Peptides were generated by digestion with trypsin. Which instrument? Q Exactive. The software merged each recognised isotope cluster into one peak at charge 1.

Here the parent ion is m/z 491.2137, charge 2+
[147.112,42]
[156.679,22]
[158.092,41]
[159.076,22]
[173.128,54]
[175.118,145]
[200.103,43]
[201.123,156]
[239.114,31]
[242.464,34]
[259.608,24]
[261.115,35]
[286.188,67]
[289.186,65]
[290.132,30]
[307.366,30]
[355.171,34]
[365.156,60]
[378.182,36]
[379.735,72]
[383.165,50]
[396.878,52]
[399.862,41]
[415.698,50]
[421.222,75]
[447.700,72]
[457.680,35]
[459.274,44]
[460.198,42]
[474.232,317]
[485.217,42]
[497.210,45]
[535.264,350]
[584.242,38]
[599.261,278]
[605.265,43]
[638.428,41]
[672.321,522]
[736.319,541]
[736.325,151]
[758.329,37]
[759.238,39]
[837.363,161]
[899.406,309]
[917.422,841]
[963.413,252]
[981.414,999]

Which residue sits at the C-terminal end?
Residue: arginine (R).

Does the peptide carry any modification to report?
Yes, oxidation on M6.

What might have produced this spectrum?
{"SGTHNM(ox)YR": "very strong"}

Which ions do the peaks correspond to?
981.414  precursor
736.319  y5
672.321  y5-CH4SO
535.264  y4-CH4SO
599.261  y4
837.363  y6
175.118  y1
421.222  y3-CH4SO
447.700  y7^2
365.156  b4-H2O
415.698  y7-CH4SO^2
383.165  b4
497.210  b5
485.217  y3
158.092  y1-NH3
355.171  a4

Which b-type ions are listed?
b4 and b5.

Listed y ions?
y1, y3, y4, y5, y6 and y7.

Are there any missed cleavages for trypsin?
No.